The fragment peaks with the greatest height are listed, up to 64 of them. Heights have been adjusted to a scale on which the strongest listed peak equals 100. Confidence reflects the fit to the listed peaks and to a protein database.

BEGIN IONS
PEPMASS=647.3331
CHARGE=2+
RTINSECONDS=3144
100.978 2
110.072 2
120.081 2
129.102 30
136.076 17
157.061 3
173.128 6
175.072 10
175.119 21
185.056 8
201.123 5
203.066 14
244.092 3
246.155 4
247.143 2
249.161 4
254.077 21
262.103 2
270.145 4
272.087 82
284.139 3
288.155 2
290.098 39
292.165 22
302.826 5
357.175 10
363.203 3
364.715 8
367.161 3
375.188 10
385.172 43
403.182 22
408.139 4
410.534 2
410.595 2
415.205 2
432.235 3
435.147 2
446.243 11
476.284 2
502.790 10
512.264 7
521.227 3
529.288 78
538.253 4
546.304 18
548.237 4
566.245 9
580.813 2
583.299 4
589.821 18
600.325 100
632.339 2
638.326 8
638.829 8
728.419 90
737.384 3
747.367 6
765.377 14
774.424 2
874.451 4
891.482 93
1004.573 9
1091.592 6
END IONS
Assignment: DSSLYKAPWAR
ID confidence: almost certain
Alternative assignments: n/a
Modified residues: none
Monoisotopic mass: 1292.6513 Da
Precursor mass error: +0.2 ppm
Share of listed intensity explained: 89%
Bonds covered: 10 of 10
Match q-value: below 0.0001
Source protein: HECT domain E3 ubiquitin protein ligase 4 (Hectd4, E9Q2E4)
Protein positions: 3030-3040
Species: Mus musculus
Order not shown by the fragments: none
Ion assignments: 136.08 [imm Y]; 173.13 [SL-CO internal]; 175.07 [a2+]; 175.12 [y1+]; 185.06 [b2-H2O+]; 201.12 [SL internal]; 203.07 [b2+]; 246.16 [y2+]; 262.10 [a3+]; 270.15 [SSL-H2O internal]; 272.09 [b3-H2O+]; 284.14 [PW internal]; 288.16 [SSL internal]; 290.10 [b3+]; 292.17 [YK internal]; 363.20 [YKA internal]; 364.72 [y6++]; 375.19 [a4+]; 385.17 [b4-H2O+]; 403.18 [b4+]; 415.21 [y3-NH3+]; 432.24 [y3+]; 446.24 [y7++]; 476.28 [LYKA internal]; 502.79 [y8++]; 512.26 [y4-NH3+]; 529.29 [y4+]; 538.25 [a5+]; 546.30 [y9++]; 548.24 [b5-H2O+]; 566.25 [b5+]; 580.81 [y10-H2O++]; 583.30 [y5-NH3+]; 589.82 [y10++]; 600.33 [y5+]; 638.33 [parent-H2O++]; 638.83 [parent-H2O++ M+1]; 728.42 [y6+]; 737.38 [a7+]; 747.37 [b7-H2O+]; 765.38 [b7+]; 874.45 [y7-NH3+]; 891.48 [y7+]; 1004.57 [y8+]; 1091.59 [y9+]

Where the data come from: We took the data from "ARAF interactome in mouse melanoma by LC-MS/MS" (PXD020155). The origin of the sample is Mus musculus. Experimental condition: strain: NRAS-mutated mouse melanoma cells; material: cultured melanoma cells; medium: HAM F-12 with 10% fetal bovine serum; extract: anti-ARAF immunoprecipitation, on-bead tryptic digest. Proteins were digested with trypsin. The peptide ions were fragmented by HCD; the mass spectrometer was Q Exactive HF-X.